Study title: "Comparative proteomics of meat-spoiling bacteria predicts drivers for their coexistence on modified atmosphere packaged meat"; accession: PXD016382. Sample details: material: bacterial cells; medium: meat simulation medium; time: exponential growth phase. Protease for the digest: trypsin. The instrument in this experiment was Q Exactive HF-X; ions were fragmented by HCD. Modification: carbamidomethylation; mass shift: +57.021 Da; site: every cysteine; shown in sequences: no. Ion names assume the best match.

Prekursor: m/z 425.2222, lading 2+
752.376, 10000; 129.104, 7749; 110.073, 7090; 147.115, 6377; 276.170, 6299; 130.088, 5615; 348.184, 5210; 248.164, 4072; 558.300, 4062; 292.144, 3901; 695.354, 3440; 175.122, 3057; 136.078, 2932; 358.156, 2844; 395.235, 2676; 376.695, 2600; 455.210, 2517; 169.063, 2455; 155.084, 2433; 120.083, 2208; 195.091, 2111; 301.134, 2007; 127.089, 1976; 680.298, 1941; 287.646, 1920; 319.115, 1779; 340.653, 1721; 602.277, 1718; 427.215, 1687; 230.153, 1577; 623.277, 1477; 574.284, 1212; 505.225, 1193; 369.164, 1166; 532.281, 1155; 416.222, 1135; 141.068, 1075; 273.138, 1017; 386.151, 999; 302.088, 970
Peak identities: 147.115 (y1+ +K); 248.164 (y2+ +T); 395.235 (y3+ +F); 558.300 (y4+ +Y); 695.354 (y5+ +H); 348.184 (y5++); 752.376 (y6+ +G); 376.695 (y6++); 155.084 (b2+ +PG); 292.144 (b3+ +H); 455.210 (b4+ +Y); 602.277 (b5+ +F); 129.104 (y1-H2O+); 130.088 (y1-NH3+); 230.153 (y2-H2O+); 127.089 (a2+); 427.215 (a4+); 574.284 (a5+); 195.091 (internal GH); 273.138 (internal HY-CO); 301.134 (internal HY); 358.156 (internal GHY); 505.225 (internal GHYF); 110.073 (imm(H)); 120.083 (imm(F)); 136.078 (imm(Y))
Putative IDs: {"PGHYFTK": "99%"}
Molecular formula: C41H56N10O10; Peptide ends: one end was not made by the enzyme; Order not fixed by the main ion series: none